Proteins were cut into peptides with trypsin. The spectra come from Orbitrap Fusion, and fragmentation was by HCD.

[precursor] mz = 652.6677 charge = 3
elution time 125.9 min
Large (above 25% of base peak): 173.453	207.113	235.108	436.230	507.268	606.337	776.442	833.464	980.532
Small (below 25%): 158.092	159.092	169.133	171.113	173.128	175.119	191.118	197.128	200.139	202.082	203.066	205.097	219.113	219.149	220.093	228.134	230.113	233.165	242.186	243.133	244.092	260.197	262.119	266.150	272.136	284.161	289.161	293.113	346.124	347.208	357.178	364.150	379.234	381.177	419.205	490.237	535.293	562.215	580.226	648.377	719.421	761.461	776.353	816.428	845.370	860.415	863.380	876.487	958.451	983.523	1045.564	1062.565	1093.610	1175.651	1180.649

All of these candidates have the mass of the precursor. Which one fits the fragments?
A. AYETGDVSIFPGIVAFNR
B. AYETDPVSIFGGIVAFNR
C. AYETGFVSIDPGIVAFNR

B, peptide AYETDPVSIFGGIVAFNR.

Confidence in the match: near certain
Fragment assignments: 158.092 y1-NH3, 169.133 internal-PV-CO, 171.113 internal-GI, 175.119 y1, 191.118 internal-AF-CO, 197.128 internal-PV, 205.097 internal-FG, 207.113 a2, 219.113 internal-AF, 228.134 internal-GGI, 235.108 b2, 262.119 internal-FN, 266.150 internal-PVS-H2O, 272.136 y2-NH3, 284.161 internal-PVS, 289.161 y2, 293.113 internal-YE, 346.124 internal-ETD, 364.150 b3, 419.205 y3-NH3, 436.230 y3, 490.237 y4-NH3, 507.268 y4, 562.215 b5-H2O, 580.226 b5, 606.337 y5, 719.421 y6, 776.353 b7, 776.442 y7, 833.464 y8, 845.370 b8-H2O, 863.380 b8, 958.451 b9-H2O, 980.532 y9, 1093.610 y10, 1180.649 y11